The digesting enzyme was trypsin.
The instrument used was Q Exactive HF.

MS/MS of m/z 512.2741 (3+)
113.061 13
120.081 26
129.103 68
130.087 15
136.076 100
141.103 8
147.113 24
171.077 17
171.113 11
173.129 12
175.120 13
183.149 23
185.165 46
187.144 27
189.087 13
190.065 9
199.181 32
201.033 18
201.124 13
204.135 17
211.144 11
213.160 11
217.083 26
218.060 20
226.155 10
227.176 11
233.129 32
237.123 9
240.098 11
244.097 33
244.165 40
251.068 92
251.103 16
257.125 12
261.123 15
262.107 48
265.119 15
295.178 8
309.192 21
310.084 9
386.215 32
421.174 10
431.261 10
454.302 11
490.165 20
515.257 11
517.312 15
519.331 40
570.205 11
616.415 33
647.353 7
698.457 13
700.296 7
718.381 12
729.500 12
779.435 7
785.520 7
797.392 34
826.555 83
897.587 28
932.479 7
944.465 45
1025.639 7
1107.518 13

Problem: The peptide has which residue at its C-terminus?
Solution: Lysine, K.

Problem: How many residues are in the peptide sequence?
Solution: Its length is 13 residues.

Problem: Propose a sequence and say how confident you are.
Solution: GC(+57.02)YEQAPLTVLRK (99%)

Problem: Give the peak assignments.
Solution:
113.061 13 ?
120.081 26 ?
129.103 68 y_1-H2O
130.087 15 y_1-NH3
136.076 100 imm. Y
141.103 8 ?
147.113 24 y_1
171.077 17 ?
171.113 11 ?
173.129 12 ?
175.120 13 ?
183.149 23 ?
185.165 46 ?
187.144 27 ?
189.087 13 ?
190.065 9 a_2
199.181 32 ?
201.033 18 ?
201.124 13 ?
204.135 17 ?
211.144 11 ?
213.160 11 ?
217.083 26 ?
218.060 20 b_2
226.155 10 ?
227.176 11 ?
233.129 32 ?
237.123 9 ?
240.098 11 ?
244.097 33 ?
244.165 40 ?
251.068 92 ?
251.103 16 ?
257.125 12 ?
261.123 15 ?
262.107 48 ?
265.119 15 ?
295.178 8 ?
309.192 21 ?
310.084 9 ?
386.215 32 ?
421.174 10 int(YEQ)
431.261 10 ?
454.302 11 ?
490.165 20 ?
515.257 11 ?
517.312 15 ?
519.331 40 ?
570.205 11 ?
616.415 33 y_5
647.353 7 ?
698.457 13 ?
700.296 7 ?
718.381 12 ?
729.500 12 y_6
779.435 7 ?
785.520 7 ?
797.392 34 ?
826.555 83 y_7
897.587 28 y_8
932.479 7 ?
944.465 45 ?
1025.639 7 y_9
1107.518 13 ?

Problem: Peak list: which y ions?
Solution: y1, y5, y6, y7, y8 and y9.